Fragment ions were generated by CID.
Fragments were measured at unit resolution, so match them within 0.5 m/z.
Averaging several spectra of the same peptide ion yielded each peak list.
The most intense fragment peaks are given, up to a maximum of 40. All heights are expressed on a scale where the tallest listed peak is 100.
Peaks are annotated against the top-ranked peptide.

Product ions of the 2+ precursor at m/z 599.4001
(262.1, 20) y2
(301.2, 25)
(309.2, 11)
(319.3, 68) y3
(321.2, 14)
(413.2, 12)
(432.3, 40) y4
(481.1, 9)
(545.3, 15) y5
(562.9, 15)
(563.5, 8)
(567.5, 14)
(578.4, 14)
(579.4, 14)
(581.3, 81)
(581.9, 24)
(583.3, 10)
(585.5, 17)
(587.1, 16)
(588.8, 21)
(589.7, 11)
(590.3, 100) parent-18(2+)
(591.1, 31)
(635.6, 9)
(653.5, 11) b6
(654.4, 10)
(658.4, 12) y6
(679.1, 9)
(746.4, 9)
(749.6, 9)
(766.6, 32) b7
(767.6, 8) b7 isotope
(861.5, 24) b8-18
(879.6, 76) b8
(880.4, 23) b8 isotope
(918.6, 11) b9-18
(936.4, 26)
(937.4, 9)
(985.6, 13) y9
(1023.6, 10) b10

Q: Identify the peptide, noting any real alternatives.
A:
1. VLTLLLLLGSR	99%

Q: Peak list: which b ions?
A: b6, b7, b8 and b10.

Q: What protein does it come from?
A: Peroxisome biogenesis factor 10 (pas4, Q9UUF0), residues 203 to 213.

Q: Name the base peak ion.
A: m/z 590.3 represents parent-18(2+), namely the whole peptide after loss of water.

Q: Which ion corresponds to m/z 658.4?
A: m/z 658.4 is y6: the last 6 residues (LLLGSR), charge 1+.